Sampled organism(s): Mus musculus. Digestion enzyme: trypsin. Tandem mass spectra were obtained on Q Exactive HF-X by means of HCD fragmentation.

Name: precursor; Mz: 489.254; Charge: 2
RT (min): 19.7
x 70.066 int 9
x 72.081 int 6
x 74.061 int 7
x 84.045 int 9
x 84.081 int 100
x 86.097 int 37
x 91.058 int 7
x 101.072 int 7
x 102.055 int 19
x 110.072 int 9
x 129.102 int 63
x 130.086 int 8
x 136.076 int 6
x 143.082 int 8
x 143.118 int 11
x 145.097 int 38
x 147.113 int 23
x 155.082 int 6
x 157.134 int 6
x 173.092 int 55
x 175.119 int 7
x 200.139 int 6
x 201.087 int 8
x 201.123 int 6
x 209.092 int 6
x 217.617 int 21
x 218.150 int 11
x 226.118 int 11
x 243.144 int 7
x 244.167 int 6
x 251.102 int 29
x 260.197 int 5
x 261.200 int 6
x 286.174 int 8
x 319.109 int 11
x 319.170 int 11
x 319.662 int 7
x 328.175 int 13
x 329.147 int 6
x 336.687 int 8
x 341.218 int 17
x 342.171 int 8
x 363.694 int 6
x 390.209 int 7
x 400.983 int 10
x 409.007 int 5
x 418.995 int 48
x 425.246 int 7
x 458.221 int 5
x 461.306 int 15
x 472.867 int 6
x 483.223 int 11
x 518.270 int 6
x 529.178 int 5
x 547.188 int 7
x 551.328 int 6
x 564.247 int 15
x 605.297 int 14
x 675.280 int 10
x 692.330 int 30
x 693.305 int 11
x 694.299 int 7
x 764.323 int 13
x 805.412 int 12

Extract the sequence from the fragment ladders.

Neutral mass 976.493 Da (precursor m/z 489.254, 2+).

Take water plus a proton (19.018) as the start and read the y series from the C-terminus:
y1 175.119: +156.101 = R
y3 319.170: +144.051 = a gap that may be G + S (this step gives no order)
y4 390.209: +71.039 = A
y5 518.270: +128.061 = Q
y6 605.297: +87.027 = S
y7 692.330: +87.033 = S
y8 805.412: +113.082 = L/I
Difference between MH+ and the last y ion: 172.09 = a gap that may be A + T (this step gives no order)

b ladder from the N-terminus, baseline proton = 1.007:
b2 173.092: +172.085 = a gap that may be A + T (this step gives no order)
b3 286.174: +113.082 = L/I

What the steps support is (172.085 Da)LSSQA(144.051 Da)R; they leave the rest open. Read L as L or I.

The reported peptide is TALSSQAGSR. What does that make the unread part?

- TA: calculated 172.085, observed 172.085
- GS: calculated 144.053, observed 144.051
The whole peptide comes to 976.494 Da, against 976.493 measured.

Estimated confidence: 99%
Identified fragments: 74.061 (a1) | 84.045 (imm. Q-NH3) | 86.097 (imm. L/I) | 101.072 (imm. Q) | 145.097 (a2) | 155.082 (b2-H2O) | 173.092 (b2) | 175.119 (y1) | 286.174 (b3) | 319.170 (y3) | 390.209 (y4) | 518.270 (y5) | 605.297 (y6) | 692.330 (y7) | 805.412 (y8)